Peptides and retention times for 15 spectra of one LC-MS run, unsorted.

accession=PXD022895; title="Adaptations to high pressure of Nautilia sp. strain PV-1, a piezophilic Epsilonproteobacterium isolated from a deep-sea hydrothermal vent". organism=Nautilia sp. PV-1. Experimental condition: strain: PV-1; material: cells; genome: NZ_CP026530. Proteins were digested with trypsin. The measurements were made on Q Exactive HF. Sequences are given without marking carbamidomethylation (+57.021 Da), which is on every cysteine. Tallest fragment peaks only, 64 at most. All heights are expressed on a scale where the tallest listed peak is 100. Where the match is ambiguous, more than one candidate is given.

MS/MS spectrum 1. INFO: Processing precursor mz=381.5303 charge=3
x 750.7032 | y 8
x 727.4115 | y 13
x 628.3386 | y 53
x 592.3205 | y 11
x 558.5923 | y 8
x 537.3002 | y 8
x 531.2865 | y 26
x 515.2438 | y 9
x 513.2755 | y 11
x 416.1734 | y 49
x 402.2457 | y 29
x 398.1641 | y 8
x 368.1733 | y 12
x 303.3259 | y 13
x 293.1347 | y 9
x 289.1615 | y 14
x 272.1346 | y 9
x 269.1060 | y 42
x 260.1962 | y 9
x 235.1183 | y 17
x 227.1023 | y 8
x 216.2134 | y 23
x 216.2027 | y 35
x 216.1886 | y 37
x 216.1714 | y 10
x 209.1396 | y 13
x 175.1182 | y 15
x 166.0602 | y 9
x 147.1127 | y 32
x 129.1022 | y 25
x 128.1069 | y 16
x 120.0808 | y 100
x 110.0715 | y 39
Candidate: FMHVPELNR
Match probability: 0.99
Not ruled out: n/a
Identified fragments: immonium H = 110.0715; immonium F = 120.0808; y1 = 175.1182; internal PE = 227.1023; internal MH = 269.1060; y2-NH3 = 272.1346; y2 = 289.1615; internal MHV = 368.1733; b3-H2O = 398.1641; y3 = 402.2457; b3 = 416.1734; y4-H2O = 513.2755; b4 = 515.2438; y4 = 531.2865; y5 = 628.3386; y6 = 727.4115
Elution time: 80.3 minutes

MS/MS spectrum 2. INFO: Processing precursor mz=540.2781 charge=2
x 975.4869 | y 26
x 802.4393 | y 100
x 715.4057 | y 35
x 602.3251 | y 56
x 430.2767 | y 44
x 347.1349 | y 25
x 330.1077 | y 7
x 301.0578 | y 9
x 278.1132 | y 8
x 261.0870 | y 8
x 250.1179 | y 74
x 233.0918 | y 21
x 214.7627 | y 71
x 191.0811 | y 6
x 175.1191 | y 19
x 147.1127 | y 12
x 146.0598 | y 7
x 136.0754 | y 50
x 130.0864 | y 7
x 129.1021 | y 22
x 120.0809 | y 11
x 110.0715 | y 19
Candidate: NYSIGDAIAR
Match probability: 0.99
Not ruled out: n/a
Identified fragments: immonium Y = 136.0754; y1 = 175.1191; a2 = 250.1179; b2-NH3 = 261.0870; b2 = 278.1132; b3-H2O = 347.1349; y4 = 430.2767; y6 = 602.3251; y7 = 715.4057; y8 = 802.4393
Elution time: 74.1 minutes

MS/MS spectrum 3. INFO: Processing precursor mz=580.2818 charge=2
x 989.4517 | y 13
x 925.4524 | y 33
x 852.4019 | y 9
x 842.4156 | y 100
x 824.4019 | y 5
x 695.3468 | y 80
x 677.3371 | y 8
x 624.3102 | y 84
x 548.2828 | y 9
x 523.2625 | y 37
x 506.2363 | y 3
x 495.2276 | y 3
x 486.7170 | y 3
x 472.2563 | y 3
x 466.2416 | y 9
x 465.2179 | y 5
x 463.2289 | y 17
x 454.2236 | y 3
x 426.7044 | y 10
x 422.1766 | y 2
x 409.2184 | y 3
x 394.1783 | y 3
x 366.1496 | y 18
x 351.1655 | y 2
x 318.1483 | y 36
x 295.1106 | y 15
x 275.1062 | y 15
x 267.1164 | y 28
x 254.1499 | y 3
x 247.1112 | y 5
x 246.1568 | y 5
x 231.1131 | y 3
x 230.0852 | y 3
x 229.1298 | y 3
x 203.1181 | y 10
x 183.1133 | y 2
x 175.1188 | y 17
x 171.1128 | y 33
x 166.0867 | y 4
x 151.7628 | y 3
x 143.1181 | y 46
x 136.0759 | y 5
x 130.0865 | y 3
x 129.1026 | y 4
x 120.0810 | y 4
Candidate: AVM(+15.99)FATGGYAR
Match probability: 0.99
Not ruled out: n/a
Identified fragments: immonium F = 120.0810; immonium Y = 136.0759; a2 = 143.1181; b2 = 171.1128; y1 = 175.1188; y2-NH3 = 229.1298; y2 = 246.1568; internal VM(+15.99) = 247.1112; b3-CH4SO = 254.1499; internal M(+15.99)F-CO = 267.1164; internal M(+15.99)F = 295.1106; b3 = 318.1483; internal M(+15.99)FA = 366.1496; internal VM(+15.99)F = 394.1783; y3 = 409.2184; y9-CH4SO++ = 463.2289; b4 = 465.2179; y4 = 466.2416; b5-CH4SO = 472.2563; y9-NH3++ = 486.7170; y9++ = 495.2276; y5-NH3 = 506.2363; y5 = 523.2625; prec-CH4SO++ = 548.2828; y6 = 624.3102; y7-H2O = 677.3371; y7 = 695.3468; y8-H2O = 824.4019; y8 = 842.4156; y9-CH4SO = 925.4524; y9 = 989.4517
Elution time: 63.0 minutes

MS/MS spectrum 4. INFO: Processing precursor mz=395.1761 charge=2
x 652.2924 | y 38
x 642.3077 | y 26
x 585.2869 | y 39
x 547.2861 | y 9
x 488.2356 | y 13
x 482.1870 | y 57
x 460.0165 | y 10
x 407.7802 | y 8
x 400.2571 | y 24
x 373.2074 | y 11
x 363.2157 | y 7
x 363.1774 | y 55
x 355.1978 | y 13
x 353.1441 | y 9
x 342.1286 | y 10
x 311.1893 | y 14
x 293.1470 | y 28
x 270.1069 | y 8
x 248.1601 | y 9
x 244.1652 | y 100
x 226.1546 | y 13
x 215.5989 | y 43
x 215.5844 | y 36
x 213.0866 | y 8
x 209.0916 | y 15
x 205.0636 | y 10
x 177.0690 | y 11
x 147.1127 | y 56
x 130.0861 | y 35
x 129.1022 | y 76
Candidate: M(+15.99)GPDEPK
Match probability: 0.99
Not ruled out: n/a
Identified fragments: y1-H2O = 129.1022; y1-NH3 = 130.0861; y1 = 147.1127; a2 = 177.0690; b2 = 205.0636; internal PD = 213.0866; y2-H2O = 226.1546; y2 = 244.1652; internal GPD = 270.1069; y5++ = 293.1470; internal PDE = 342.1286; b4-CH4SO = 353.1441; y3-H2O = 355.1978; prec-CH4SO++ = 363.1774; y3 = 373.2074; b5-CH4SO = 482.1870; y4 = 488.2356; y5 = 585.2869; y6 = 642.3077
Elution time: 21.1 minutes

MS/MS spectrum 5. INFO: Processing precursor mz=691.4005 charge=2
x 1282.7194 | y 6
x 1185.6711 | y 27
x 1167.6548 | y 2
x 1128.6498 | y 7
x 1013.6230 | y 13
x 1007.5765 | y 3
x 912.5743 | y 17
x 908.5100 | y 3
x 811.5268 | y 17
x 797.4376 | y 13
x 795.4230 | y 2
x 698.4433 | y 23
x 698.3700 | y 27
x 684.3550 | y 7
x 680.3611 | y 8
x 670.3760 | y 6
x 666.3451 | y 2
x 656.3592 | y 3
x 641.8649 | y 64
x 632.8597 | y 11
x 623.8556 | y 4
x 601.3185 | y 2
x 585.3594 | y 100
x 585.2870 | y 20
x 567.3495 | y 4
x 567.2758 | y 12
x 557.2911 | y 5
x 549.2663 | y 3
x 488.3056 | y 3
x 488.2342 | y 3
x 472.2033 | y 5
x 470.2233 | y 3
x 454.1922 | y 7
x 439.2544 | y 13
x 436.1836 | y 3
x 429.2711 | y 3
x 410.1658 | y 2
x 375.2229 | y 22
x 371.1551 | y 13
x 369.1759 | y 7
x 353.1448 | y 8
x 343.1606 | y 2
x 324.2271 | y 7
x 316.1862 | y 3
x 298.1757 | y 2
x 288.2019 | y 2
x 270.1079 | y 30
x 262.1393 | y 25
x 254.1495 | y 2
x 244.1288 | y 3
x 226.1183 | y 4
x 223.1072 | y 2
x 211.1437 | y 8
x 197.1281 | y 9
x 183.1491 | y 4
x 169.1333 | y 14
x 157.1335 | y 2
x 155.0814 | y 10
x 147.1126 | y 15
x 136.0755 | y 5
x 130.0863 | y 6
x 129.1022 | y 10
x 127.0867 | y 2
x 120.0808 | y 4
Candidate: VPGDTTLIPLLDK
Match probability: 0.99
Not ruled out: n/a
Identified fragments: internal PG-CO = 127.0867; y1-H2O = 129.1022; y1-NH3 = 130.0863; y1 = 147.1126; internal PG = 155.0814; a2 = 169.1333; internal IP-CO = 183.1491; b2 = 197.1281; internal IP = 211.1437; y2-H2O = 244.1288; b3 = 254.1495; y2 = 262.1393; internal PGD = 270.1079; internal TTL-H2O = 298.1757; internal TTL = 316.1862; internal LIP = 324.2271; b4 = 369.1759; internal PGDT = 371.1551; y3 = 375.2229; internal TTLI = 429.2711; internal PLLD = 439.2544; b5 = 470.2233; internal PGDTT = 472.2033; y4 = 488.3056; y5-H2O = 567.3495; internal PGDTTL = 585.2870; y5 = 585.3594; y12-H2O++ = 632.8597; y12++ = 641.8649; a7 = 656.3592; b7-H2O = 666.3451; b7 = 684.3550; y6 = 698.4433; b8 = 797.4376; y7 = 811.5268; y8 = 912.5743; b10 = 1007.5765; y9 = 1013.6230; y10 = 1128.6498; y11-H2O = 1167.6548; y11 = 1185.6711; y12 = 1282.7194
Elution time: 132.6 minutes

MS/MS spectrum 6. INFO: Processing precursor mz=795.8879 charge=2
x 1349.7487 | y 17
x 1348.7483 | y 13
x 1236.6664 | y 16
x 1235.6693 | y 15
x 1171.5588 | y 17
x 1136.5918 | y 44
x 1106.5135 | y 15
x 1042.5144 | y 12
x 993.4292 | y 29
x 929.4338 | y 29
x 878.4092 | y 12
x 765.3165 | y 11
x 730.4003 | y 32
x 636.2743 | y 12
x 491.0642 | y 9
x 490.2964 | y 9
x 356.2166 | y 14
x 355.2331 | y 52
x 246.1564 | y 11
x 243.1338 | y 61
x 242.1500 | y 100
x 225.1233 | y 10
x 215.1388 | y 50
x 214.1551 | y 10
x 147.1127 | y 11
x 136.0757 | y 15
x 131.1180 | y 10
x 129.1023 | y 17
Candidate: ELLEIDLEQM(+15.99)DAR
Match probability: 0.99
Not ruled out: n/a
Identified fragments: a2 = 215.1388; b2-H2O = 225.1233; b2 = 243.1338; y2 = 246.1564; b3 = 356.2166; y5 = 636.2743; y6 = 765.3165; y7 = 878.4092; y8-CH4SO = 929.4338; y8 = 993.4292; y9-CH4SO = 1042.5144; y9 = 1106.5135; y10-CH4SO = 1171.5588
Elution time: 119.1 minutes

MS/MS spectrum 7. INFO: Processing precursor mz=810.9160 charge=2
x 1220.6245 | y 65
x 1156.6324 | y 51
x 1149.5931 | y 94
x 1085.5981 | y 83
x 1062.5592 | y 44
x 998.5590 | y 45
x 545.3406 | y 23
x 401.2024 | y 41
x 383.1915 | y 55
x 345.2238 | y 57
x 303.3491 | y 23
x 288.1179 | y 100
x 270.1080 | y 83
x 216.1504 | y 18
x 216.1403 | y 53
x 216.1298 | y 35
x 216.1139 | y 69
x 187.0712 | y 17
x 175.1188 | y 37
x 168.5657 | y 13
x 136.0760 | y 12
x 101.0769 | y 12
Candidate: DATLASGAEM(+15.99)ITVAVR
Match probability: 0.99
Not ruled out: n/a
Identified fragments: y1 = 175.1188; b2 = 187.0712; b3-H2O = 270.1080; b3 = 288.1179; y3 = 345.2238; b4-H2O = 383.1915; b4 = 401.2024; y5 = 545.3406; y10-CH4SO = 998.5590; y10 = 1062.5592; y11-CH4SO = 1085.5981; y11 = 1149.5931; y12-CH4SO = 1156.6324; y12 = 1220.6245
Elution time: 112.2 minutes

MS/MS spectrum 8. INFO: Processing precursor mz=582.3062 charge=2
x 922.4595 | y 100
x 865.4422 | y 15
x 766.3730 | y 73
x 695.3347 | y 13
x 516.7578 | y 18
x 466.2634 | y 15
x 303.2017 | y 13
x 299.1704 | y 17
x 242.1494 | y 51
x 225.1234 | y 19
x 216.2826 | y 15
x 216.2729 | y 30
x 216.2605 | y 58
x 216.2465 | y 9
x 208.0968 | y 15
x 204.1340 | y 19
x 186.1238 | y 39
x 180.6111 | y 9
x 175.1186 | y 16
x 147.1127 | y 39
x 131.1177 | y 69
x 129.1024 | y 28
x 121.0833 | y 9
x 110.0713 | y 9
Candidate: LQGVANDYVGK
Match probability: 0.99
Not ruled out: n/a
Identified fragments: y1-H2O = 129.1024; y1 = 147.1127; y2-H2O = 186.1238; y2 = 204.1340; b2-NH3 = 225.1234; b2 = 242.1494; b3 = 299.1704; y3 = 303.2017; y4 = 466.2634; y10-H2O++ = 516.7578; y6 = 695.3347; y7 = 766.3730; y8 = 865.4422; y9 = 922.4595
Elution time: 55.1 minutes

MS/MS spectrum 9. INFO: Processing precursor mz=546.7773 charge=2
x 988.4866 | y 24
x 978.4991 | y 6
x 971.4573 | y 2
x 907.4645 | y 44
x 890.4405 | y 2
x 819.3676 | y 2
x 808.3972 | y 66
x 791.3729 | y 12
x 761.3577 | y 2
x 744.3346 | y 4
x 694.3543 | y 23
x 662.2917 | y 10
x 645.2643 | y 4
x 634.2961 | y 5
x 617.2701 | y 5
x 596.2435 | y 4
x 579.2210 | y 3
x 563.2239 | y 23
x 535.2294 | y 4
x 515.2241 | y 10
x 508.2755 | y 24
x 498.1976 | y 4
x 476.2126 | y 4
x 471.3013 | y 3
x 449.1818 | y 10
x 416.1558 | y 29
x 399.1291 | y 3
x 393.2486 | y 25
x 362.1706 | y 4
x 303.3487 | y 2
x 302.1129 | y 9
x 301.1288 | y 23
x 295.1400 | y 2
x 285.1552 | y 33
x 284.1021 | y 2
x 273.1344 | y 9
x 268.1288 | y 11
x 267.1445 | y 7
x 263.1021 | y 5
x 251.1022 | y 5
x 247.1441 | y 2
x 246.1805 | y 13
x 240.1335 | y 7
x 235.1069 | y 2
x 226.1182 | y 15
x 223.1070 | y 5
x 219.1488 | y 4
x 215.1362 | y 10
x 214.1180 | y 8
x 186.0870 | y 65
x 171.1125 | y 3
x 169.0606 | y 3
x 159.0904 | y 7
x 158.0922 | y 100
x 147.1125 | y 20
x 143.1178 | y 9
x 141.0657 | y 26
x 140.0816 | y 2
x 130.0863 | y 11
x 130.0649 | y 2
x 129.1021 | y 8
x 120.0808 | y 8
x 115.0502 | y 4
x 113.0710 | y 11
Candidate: NAVNWDFVK
Match probability: 0.99
Not ruled out: n/a
Identified fragments: immonium F = 120.0808; y1-H2O = 129.1021; y1-NH3 = 130.0863; internal AV-CO = 143.1178; y1 = 147.1125; a2 = 158.0922; immonium W = 159.0904; b2-NH3 = 169.0606; internal AV = 171.1125; b2 = 186.0870; internal VN = 214.1180; internal FV-CO = 219.1488; internal DF-CO = 235.1069; y2 = 246.1805; internal FV = 247.1441; internal DF = 263.1021; b3-H2O = 267.1445; b3-NH3 = 268.1288; internal NW-CO = 273.1344; b3 = 285.1552; internal NW = 301.1288; internal WD = 302.1129; internal DFV = 362.1706; y3 = 393.2486; internal NWD = 416.1558; internal WDF = 449.1818; y4 = 508.2755; internal VNWD = 515.2241; internal NWDF = 563.2239; y5 = 694.3543; y6-NH3 = 791.3729; y6 = 808.3972; y7-NH3 = 890.4405; y7 = 907.4645; y8 = 978.4991
Elution time: 109.0 minutes

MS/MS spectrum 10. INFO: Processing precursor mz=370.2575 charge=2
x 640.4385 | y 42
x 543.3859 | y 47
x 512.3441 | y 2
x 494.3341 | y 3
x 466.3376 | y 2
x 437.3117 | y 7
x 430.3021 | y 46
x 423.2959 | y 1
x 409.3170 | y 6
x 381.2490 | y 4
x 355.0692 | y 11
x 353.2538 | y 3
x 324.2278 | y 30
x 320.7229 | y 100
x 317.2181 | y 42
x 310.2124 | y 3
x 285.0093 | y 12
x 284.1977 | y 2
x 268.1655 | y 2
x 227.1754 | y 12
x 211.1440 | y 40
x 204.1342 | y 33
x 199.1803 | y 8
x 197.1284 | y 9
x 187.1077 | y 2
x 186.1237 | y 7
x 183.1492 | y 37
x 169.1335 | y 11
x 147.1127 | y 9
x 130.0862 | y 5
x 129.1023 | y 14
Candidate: VPLIIGK
Match probability: 0.99
Not ruled out: n/a
Identified fragments: y1-H2O = 129.1023; y1-NH3 = 130.0862; y1 = 147.1127; a2 = 169.1335; internal PL-CO = 183.1492; y2-H2O = 186.1237; y2-NH3 = 187.1077; b2 = 197.1284; internal LI-CO = 199.1803; y2 = 204.1342; internal PL = 211.1440; internal LI = 227.1754; internal IIG = 284.1977; b3 = 310.2124; y3 = 317.2181; y6++ = 320.7229; internal PLI = 324.2278; b4 = 423.2959; y4 = 430.3021; internal PLII = 437.3117; internal PLIIG = 494.3341; y5 = 543.3859; y6 = 640.4385
Elution time: 80.0 minutes

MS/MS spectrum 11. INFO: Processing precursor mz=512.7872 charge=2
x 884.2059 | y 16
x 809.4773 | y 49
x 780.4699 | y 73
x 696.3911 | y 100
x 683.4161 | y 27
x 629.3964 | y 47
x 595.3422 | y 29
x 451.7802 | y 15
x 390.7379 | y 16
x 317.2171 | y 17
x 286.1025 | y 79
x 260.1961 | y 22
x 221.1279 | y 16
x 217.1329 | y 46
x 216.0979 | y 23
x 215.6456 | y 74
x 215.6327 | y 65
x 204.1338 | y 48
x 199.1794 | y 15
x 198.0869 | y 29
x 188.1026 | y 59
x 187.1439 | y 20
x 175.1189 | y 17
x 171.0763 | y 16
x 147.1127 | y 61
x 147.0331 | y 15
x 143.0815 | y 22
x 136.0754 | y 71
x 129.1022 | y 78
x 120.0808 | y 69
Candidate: NTLTFSTLK
Match probability: 0.99
Not ruled out: n/a
Identified fragments: immonium F = 120.0808; y1-H2O = 129.1022; y1 = 147.1127; a2 = 188.1026; b2-H2O = 198.0869; b2 = 216.0979; y2 = 260.1961; y5 = 595.3422; y6 = 696.3911; y7 = 809.4773
Elution time: 86.7 minutes

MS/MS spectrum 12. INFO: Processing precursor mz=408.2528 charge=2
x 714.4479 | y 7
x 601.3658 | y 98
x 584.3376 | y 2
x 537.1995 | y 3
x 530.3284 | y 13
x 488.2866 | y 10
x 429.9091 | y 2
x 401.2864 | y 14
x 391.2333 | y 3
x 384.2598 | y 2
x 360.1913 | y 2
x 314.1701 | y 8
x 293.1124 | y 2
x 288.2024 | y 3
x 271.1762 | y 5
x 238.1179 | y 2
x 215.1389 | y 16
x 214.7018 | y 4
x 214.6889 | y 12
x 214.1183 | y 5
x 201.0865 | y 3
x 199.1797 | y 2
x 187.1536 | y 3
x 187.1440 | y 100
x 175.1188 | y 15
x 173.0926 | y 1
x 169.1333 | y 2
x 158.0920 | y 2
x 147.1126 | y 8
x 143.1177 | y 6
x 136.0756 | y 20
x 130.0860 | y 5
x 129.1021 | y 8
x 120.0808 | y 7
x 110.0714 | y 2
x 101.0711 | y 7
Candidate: TLAELIR
Match probability: 0.99
Not ruled out: n/a
Identified fragments: y1-NH3 = 158.0920; internal AE-CO = 173.0926; y1 = 175.1188; a2 = 187.1440; internal AE = 201.0865; b2 = 215.1389; y2-NH3 = 271.1762; y2 = 288.2024; internal LAE = 314.1701; y3-NH3 = 384.2598; y3 = 401.2864; y4 = 530.3284; y5-NH3 = 584.3376; y5 = 601.3658; y6 = 714.4479
Elution time: 88.3 minutes

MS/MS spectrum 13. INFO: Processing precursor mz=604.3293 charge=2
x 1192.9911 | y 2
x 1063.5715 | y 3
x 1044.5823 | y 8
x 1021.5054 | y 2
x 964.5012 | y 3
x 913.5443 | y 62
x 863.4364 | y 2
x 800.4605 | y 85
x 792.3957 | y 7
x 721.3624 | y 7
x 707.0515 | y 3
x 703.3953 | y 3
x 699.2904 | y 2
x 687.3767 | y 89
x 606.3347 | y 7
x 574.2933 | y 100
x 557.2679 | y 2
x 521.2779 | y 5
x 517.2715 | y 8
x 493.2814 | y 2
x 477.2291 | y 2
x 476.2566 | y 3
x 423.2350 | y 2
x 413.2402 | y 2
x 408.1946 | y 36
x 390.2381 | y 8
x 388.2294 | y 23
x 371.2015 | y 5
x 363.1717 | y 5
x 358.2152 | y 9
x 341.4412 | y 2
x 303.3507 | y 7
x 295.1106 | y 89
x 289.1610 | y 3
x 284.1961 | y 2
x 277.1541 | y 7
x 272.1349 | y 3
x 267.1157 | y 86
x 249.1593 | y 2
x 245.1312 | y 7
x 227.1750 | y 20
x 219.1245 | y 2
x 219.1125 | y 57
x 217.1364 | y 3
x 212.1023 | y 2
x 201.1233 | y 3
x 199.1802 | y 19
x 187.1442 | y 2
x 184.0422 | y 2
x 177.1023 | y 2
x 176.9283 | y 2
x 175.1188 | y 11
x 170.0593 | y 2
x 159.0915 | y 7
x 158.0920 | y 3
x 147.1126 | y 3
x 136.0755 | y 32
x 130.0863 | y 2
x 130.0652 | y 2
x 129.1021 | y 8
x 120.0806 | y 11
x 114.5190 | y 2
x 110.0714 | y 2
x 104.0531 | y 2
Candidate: YMILLGEVGGR
Match probability: 0.99
Not ruled out: n/a
Identified fragments: immonium M = 104.0531; immonium Y = 136.0755; y1-NH3 = 158.0920; y1 = 175.1188; internal IL-CO = 199.1802; internal MI-CO = 217.1364; internal IL = 227.1750; internal MI = 245.1312; a2 = 267.1157; y3-NH3 = 272.1349; internal LLG = 284.1961; y3 = 289.1610; b2 = 295.1106; internal MIL = 358.2152; y4-NH3 = 371.2015; y4 = 388.2294; b3 = 408.1946; internal LLGE = 413.2402; a4 = 493.2814; y5 = 517.2715; b4 = 521.2779; y6-NH3 = 557.2679; y6 = 574.2933; y7 = 687.3767; y8 = 800.4605; y9 = 913.5443; y10 = 1044.5823
Elution time: 128.2 minutes

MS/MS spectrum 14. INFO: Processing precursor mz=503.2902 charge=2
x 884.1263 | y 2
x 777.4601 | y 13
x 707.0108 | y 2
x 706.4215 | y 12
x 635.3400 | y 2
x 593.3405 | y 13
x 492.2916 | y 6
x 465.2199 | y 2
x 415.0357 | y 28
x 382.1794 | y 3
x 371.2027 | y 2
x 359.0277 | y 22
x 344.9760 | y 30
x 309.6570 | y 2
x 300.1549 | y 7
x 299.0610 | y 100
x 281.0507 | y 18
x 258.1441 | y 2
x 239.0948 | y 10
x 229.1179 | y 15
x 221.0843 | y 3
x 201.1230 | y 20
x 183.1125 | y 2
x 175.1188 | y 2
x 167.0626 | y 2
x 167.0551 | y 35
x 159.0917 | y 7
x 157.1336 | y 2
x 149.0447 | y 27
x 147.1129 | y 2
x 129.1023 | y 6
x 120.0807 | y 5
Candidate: DLALTFLGR
Match probability: 0.99
Not ruled out: n/a
Identified fragments: immonium F = 120.0807; y1 = 175.1188; a2 = 201.1230; b2 = 229.1179; b3 = 300.1549; y4 = 492.2916; y5 = 593.3405; y6 = 706.4215; y7 = 777.4601
Elution time: 133.7 minutes

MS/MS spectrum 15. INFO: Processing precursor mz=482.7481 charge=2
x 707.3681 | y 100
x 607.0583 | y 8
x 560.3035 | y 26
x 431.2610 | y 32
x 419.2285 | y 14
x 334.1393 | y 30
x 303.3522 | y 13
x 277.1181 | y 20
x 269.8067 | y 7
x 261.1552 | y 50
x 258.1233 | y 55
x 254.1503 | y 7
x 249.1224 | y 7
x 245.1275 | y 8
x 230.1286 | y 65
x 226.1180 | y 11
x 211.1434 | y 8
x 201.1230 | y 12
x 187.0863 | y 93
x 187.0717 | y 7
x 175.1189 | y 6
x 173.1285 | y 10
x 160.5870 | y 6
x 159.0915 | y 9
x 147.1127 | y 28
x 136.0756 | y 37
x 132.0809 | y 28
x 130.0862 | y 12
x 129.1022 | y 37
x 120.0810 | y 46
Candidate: AWFEGINK
Match probability: 0.99
Not ruled out: n/a
Identified fragments: immonium F = 120.0810; y1-H2O = 129.1022; y1-NH3 = 130.0862; y1 = 147.1127; immonium W = 159.0915; internal EG = 187.0717; a2 = 230.1286; internal FE-CO = 249.1224; b2 = 258.1233; y2 = 261.1552; internal FE = 277.1181; internal FEG = 334.1393; y4 = 431.2610; y5 = 560.3035; y6 = 707.3681
Elution time: 92.2 minutes